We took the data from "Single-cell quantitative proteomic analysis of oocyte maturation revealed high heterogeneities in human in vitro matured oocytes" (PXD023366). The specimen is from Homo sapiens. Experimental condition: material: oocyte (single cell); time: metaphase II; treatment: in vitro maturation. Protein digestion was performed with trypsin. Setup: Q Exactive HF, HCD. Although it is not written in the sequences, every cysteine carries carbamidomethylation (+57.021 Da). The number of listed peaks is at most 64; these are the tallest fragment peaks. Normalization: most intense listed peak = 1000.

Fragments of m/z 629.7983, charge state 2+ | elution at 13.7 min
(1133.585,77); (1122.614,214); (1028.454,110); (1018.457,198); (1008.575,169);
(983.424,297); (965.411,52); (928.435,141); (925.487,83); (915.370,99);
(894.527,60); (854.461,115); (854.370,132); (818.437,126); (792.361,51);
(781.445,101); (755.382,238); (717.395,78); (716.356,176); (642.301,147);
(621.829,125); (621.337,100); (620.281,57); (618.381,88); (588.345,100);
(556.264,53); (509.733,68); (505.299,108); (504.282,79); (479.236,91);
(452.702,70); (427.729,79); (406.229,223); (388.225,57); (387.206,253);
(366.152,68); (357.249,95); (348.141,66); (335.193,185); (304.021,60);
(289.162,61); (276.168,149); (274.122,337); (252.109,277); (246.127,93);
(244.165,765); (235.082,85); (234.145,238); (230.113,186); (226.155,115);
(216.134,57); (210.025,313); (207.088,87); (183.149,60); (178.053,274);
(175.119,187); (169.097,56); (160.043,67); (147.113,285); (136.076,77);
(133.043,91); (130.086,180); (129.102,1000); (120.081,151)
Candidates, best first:
- FKESFAEMNR | 90%
Mods: none
Calculated monoisotopic mass: 1257.5812 Da
Share of listed intensity explained: 13%
Cleavages seen: 5 of 9
Organism: Homo sapiens
Order not fixed by the main ion series: E3-F5, A6-M8
Peak labels: 983.42 [y8], 387.21 [b3-H2O], 175.12 [y1], 120.08 [immonium F], 276.17 [b2], 289.16 [y2], 620.28 [y5], 556.26 [y9^2], 965.41 [y8-H2O]
Apparently also in the isolation window: HNNLYLVATSK (2+, m/z 630.34): 147.11 [y1], 234.15 [y2], 252.11 [b2], 335.19 [y3], 366.15 [b3], 406.23 [y4], 479.24 [b4], 505.30 [y5], 618.38 [y6], 642.30 [b5], 755.38 [b6], 781.45 [y7], 894.53 [y8], 925.49 [b8], 1008.58 [y9], 1122.61 [y10]